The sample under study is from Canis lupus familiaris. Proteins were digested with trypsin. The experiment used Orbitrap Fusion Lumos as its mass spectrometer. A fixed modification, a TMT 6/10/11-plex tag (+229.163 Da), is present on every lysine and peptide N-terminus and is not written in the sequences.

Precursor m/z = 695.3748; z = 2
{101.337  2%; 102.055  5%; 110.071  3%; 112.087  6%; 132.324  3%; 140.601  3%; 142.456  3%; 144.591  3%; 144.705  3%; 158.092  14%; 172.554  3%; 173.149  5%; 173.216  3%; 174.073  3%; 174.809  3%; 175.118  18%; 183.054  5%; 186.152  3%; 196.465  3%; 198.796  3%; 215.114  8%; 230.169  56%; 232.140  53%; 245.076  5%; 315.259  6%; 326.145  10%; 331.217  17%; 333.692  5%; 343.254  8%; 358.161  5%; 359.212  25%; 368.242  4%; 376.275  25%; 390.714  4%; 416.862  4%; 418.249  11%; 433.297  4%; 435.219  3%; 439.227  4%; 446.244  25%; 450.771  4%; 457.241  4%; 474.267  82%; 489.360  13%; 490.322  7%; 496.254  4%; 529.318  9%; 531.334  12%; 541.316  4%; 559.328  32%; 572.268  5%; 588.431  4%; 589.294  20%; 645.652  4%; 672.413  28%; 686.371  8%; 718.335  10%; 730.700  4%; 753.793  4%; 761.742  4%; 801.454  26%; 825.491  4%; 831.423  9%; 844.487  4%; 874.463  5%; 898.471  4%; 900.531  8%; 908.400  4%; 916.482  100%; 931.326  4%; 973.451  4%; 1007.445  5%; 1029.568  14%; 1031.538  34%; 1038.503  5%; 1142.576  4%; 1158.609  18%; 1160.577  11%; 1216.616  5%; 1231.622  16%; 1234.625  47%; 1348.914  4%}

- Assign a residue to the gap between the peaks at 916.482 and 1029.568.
  The step is 113.086; leucine or isoleucine (L/I) has residue mass 113.084 and matches it.

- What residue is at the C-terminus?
  R = arginine.

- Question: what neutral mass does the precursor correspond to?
  It is 1388.735 Da, since (m/z − 1.00728) × 2 gives that value.

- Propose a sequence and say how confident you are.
  #1 ESLLEDLEGR (99%)

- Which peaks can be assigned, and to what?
  102.055 (imm E); 112.087 (imm R-NH3); 158.092 (y_1-NH3); 175.118 (y_1); 215.114 (y_2-NH3); 230.169 (tag ion); 232.140 (y_2); 245.076 (ED internal); 331.217 (a_1); 358.161 (LED internal); 359.212 (b_1); 418.249 (a_2); 446.244 (b_2); 457.241 (y_4-NH3); 474.267 (y_4); 531.334 (a_3); 541.316 (b_3-H2O); 559.328 (b_3); 572.268 (y_5-NH3); 589.294 (y_5); 672.413 (b_4); 686.371 (prec-H2O²⁺); 718.335 (y_6); 801.454 (b_5); 831.423 (y_7); 898.471 (b_6-H2O); 916.482 (b_6); 1029.568 (b_7); 1031.538 (y_9); 1158.609 (b_8)

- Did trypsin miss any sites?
  Missed sites: 0.

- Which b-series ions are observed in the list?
  b1, b2, b3, b4, b5, b6, b7 and b8.

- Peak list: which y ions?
  y1, y2, y4, y5, y6, y7 and y9.

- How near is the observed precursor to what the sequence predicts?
  The calculated m/z comes out at 695.3748, for an error of 0.0 ppm.